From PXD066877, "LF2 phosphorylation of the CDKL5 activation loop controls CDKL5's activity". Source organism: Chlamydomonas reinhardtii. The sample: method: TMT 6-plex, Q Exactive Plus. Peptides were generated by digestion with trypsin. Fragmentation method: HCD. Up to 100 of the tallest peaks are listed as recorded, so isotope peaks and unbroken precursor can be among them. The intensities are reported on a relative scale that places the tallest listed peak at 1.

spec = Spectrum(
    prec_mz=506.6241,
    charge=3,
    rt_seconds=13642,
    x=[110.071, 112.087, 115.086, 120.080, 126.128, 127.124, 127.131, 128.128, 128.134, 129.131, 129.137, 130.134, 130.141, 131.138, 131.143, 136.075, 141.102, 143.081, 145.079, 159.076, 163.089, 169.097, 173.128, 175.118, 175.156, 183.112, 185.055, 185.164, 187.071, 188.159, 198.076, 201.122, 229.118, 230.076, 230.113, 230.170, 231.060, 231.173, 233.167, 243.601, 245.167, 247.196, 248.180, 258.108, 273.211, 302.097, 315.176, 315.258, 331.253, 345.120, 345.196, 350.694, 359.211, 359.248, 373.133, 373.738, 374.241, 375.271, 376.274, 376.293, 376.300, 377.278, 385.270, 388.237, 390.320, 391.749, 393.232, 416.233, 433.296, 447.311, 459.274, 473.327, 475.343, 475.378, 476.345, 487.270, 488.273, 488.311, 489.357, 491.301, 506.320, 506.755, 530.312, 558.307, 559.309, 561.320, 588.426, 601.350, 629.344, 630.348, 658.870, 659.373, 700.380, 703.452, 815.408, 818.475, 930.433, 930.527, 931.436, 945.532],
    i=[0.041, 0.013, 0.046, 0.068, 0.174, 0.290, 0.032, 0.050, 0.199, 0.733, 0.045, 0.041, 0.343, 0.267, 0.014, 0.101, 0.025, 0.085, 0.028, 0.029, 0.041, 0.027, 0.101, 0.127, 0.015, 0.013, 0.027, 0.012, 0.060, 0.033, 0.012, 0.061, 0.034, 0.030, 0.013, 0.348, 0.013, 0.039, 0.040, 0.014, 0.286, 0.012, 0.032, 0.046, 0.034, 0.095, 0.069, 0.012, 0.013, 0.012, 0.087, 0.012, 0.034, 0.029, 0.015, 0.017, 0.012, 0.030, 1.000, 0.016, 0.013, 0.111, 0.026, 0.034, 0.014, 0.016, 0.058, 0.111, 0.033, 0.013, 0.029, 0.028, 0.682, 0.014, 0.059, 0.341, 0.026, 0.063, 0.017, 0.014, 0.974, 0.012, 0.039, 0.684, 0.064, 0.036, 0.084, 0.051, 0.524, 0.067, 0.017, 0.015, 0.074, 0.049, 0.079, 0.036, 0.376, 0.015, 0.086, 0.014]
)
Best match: (+229.16)-DAAAAADDLVK(+229.16) (high)
Calculated mass: 1516.8503 Da | Bond coverage: 10 of 10 | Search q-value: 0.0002 | Protein match: Cytochrome P450 (CHLRE_01g007950v5, A0A2K3E587) | Location: 179-189 | Precursor neutral mass: 1516.850 Da | Residues the ladder does not order: none
Fragment ions:
115.086: int. AA-CO
126.128: reporter ion
127.124: reporter ion
127.131: reporter ion
128.128: reporter ion
128.134: reporter ion
129.131: reporter ion
129.137: reporter ion
130.134: reporter ion
130.141: reporter ion
131.138: reporter ion
131.143: reporter ion
143.081: int. AA
159.076: int. AD-CO
187.071: int. AD
201.122: int. DL-CO
229.118: int. DL
230.170: tag ion
231.060: int. DD
231.173: tag ion isotope
258.108: int. AAD
302.097: int. ADD
345.196: b1
359.248: y1-NH3
373.133: int. AADD
376.274: y1
377.278: y1 isotope
388.237: a2
416.233: b2
459.274: a3
475.343: y2
476.345: y2 isotope
487.270: b3
488.273: b3 isotope
530.312: a4
558.307: b4
559.309: b4 isotope
588.426: y3
601.350: a5
629.344: b5
630.348: b5 isotope
700.380: b6
703.452: y4
815.408: b7
818.475: y5
930.433: b8
931.436: b8 isotope